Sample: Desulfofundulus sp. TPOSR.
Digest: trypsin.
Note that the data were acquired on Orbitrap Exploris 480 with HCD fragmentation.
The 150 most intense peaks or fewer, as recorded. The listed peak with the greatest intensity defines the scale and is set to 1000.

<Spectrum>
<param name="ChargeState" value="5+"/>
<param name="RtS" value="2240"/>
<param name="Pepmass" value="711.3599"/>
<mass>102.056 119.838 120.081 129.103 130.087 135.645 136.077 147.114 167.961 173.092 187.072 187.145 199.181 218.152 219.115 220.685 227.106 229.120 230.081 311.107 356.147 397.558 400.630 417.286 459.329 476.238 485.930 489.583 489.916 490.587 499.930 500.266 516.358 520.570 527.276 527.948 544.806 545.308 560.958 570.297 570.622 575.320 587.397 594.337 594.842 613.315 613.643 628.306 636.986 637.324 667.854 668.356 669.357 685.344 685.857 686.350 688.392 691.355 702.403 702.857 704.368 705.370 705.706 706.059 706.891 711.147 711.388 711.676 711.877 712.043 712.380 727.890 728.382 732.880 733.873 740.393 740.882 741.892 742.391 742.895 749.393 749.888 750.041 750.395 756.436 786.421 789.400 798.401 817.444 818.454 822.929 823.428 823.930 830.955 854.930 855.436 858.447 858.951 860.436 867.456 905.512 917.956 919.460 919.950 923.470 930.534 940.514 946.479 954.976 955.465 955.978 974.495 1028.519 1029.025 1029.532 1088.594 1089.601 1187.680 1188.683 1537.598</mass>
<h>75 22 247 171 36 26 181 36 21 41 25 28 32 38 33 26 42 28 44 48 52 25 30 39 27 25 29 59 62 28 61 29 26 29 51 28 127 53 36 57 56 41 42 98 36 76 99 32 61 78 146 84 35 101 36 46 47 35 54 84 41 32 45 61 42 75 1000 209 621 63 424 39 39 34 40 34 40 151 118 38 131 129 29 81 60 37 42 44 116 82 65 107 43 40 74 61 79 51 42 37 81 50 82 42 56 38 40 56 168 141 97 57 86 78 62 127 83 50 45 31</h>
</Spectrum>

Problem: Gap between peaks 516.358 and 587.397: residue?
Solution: The gap is 71.039, which matches alanine (A), residue mass 71.037.

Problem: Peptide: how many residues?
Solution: Peptide length = 32 residues.

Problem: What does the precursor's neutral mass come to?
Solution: Result 3551.763 Da; calc: (m/z − 1.00728) × 5.

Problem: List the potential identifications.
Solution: GFKEILEGKHDDLPEEAFYM(ox)VGTIDDAVAKAK
Chance of being right: 0.99

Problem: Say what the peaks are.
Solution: 120.081 = immonium F | 136.077 = immonium Y | 129.103 = y_1-H2O | 954.976 = b_17²⁺ | 741.892 = b_13²⁺ | 667.854 = y_13²⁺ | 749.393 = y_14²⁺ | 749.888 = y_14²⁺+i | 1088.594 = y_11 | 544.806 = y_11²⁺ | 742.391 = b_13²⁺+i | 817.444 = b_7 | 823.428 = y_15²⁺+i | 685.344 = b_12²⁺ | 594.337 = y_12²⁺ | 1028.519 = b_18²⁺ | 668.356 = y_13²⁺+i | 1089.601 = y_11+i | 818.454 = b_7+i | 919.460 = b_16²⁺ | 750.395 = y_14²⁺+2i | 858.447 = y_16²⁺ | 1029.025 = b_18²⁺+i | 637.324 = b_17³⁺+i | 613.315 = b_16³⁺ | 102.056 = immonium E | 854.930 = b_15²⁺ | 822.929 = y_15²⁺ | 1029.532 = b_18²⁺+2i | 499.930 = y_14³⁺ | 636.986 = b_17³⁺ | 855.436 = b_15²⁺+i | 570.297 = b_15³⁺ | 946.479 = b_17-NH3²⁺ | 702.403 = y_7 | 545.308 = y_11²⁺+i | 356.147 = int(PEE) | 858.951 = y_16²⁺+i | 527.276 = b_14³⁺ | 1187.680 = y_12 | 311.107 = int(YM(ox)) | 688.392 = b_6 | 1188.683 = y_12+i | 823.930 = y_15²⁺+2i | 227.106 = int(PE) | 587.397 = y_6 | 575.320 = b_5 | 740.882 = y_14-NH3²⁺ | 417.286 = y_4 | 218.152 = y_2 | 930.534 = y_9 | 742.895 = b_13²⁺+2i | 130.087 = y_1-NH3 | 594.842 = y_12²⁺+i | 147.114 = y_1 | 740.393 = y_14-H2O²⁺ | 732.880 = b_13-H2O²⁺ | 219.115 = int(AF) | 500.266 = y_14³⁺+i | 229.120 = int(DL) | 516.358 = y_5 | 187.072 = int(EG)

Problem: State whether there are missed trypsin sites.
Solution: No cut occurred after K3, K9 and K30, so the count is 3.

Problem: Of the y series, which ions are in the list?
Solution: y1, y2, y4, y5, y6, y7, y9, y11, y12, y13, y14, y15 and y16.